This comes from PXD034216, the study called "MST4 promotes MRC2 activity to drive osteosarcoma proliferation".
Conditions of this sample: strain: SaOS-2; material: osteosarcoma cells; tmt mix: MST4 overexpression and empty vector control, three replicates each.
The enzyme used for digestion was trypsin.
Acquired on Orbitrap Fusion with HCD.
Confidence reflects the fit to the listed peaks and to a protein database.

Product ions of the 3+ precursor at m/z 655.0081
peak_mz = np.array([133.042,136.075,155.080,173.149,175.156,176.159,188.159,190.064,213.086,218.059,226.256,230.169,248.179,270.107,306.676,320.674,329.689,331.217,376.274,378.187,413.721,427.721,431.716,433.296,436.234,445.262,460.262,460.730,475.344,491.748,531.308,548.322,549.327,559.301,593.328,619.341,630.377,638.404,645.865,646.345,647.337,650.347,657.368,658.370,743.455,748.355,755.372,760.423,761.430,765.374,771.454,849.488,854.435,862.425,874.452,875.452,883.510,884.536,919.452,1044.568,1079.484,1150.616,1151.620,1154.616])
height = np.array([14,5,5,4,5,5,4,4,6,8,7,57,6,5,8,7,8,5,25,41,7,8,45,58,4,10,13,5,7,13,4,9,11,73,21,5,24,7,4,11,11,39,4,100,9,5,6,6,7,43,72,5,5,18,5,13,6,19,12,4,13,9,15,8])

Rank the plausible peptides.
[+229.1629]-SGANVLIC[+57.0215]GPN[+0.9840]GC[+57.0215]GK[+229.1629], 99%

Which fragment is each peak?
133.042 immonium C(cam) | 155.080 internal GP | 190.064 internal C[+57.0215]G-CO | 213.086 internal PN[+0.9840] | 218.059 internal C[+57.0215]G | 230.169 tag ion | 270.107 internal GPN[+0.9840] | 376.274 y1 | 431.716 y6²⁺ | 433.296 y2 | 445.262 b3 | 531.308 a4 | 559.301 b4 | 593.328 y3 | 630.377 a5 | 650.347 y4 | 658.370 b5 | 743.455 a6 | 765.374 y5 | 771.454 b6 | 862.425 y6 | 884.536 b7 | 919.452 y7 | 1044.568 b8 | 1079.484 y8